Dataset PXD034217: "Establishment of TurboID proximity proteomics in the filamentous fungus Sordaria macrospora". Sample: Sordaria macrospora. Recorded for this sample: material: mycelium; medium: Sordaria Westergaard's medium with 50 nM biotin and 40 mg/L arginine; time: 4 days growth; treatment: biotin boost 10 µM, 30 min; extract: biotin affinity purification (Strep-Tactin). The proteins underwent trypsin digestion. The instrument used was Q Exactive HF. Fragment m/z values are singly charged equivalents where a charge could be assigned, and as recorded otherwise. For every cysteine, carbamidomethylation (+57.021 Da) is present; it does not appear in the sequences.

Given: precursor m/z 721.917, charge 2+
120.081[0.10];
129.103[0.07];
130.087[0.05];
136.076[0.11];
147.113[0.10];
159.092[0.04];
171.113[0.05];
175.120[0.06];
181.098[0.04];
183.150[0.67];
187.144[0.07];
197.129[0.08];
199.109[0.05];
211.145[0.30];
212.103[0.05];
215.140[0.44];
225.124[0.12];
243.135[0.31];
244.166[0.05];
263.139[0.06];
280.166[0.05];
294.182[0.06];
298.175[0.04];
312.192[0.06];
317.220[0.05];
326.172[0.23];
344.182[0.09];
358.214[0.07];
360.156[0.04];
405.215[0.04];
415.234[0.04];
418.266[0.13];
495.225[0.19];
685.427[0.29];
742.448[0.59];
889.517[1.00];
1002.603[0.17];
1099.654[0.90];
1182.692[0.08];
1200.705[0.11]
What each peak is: 147.113 = y1, 317.220 = y3, 418.266 = y4, 685.427 = y7, 742.448 = y8, 889.517 = y9, 1002.603 = y10, 1099.654 = y11, 1200.705 = y12, 243.135 = b2, 344.182 = b3, 129.103 = y1-H2O, 130.087 = y1-NH3, 1182.692 = y12-H2O, 225.124 = b2-H2O, 326.172 = b3-H2O, 215.140 = a2, 171.113 = int GL, 181.098 = int TP-H2O, 183.150 = int PI-CO, 199.109 = int TP, 211.145 = int PI, 212.103 = int GPG, 294.182 = int LTP-H2O, 312.192 = int LTP, 358.214 = int PIF, 415.234 = int PIFG, 120.081 = F immonium
First choice: ELTPIFGPGLTGLK
Reliability: very high, 99%
Mods: none | Elemental formula: C68H111N15O19 | Calculated monoisotopic mass: 1441.8181 Da | Matched intensity: 88% | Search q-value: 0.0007 | From protein: Ubiquitin carboxyl-terminal hydrolase (SMACR_09023, A0A8S8ZXH7) | Location: 292-305 | Measured neutral mass: 1441.819 Da | Residues whose order the peaks leave open: E1-L2, P8-L10, G12-L13